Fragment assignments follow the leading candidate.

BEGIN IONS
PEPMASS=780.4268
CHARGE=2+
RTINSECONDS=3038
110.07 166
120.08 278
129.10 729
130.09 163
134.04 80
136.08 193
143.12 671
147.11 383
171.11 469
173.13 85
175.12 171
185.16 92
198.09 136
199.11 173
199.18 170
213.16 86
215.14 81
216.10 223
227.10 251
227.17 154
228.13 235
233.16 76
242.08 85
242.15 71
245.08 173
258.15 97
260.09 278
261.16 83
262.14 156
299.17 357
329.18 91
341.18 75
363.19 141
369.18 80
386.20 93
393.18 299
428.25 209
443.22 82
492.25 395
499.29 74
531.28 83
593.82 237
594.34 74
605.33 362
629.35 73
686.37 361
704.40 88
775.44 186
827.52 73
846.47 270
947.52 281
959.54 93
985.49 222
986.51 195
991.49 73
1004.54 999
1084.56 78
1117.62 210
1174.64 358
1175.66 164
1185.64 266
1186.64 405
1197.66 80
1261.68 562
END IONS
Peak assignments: 147.11 (y(1)+ +K), 262.14 (y(2)+ +D), 393.18 (y(3)+ +M), 492.25 (y(4)+ +V), 605.33 (y(5)+ +I), 704.40 (y(6)+ +V), 775.44 (y(7)+ +A), 846.47 (y(8)+ +A), 947.52 (y(9)+ +T), 1004.54 (y(10)+ +G), 1117.62 (y(11)+ +L), 1174.64 (y(12)+ +G), 1261.68 (y(13)+ +S), 171.11 (b(2)+ +AV), 299.17 (b(3)+ +Q), 386.20 (b(4)+ +S), 443.22 (b(5)+ +G), 129.10 (y(1)-H2O+), 130.09 (y(1)-NH3+), 686.37 (y(14)-H2O++), 369.18 (b(4)-NH3+), 143.12 (a(2)+), 185.16 (VI-CO internal), 198.09 (QS-H2O internal), 213.16 (VI internal), 216.10 (QS internal), 228.13 (VQ internal), 242.15 (AAV internal), 258.15 (SGL internal), 329.18 (GLGT internal)
Match: AVQSGLGTAAVIVMDK
Confidence: very high, 99%
Mods: none; Calculated mass: 1558.8389 Da; Precursor error: +0.1 ppm; Matched intensity: 63%; Precursor neutral mass: 1558.839 Da

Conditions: The proteins underwent trypsin digestion. Spectrometer: Q Exactive HF.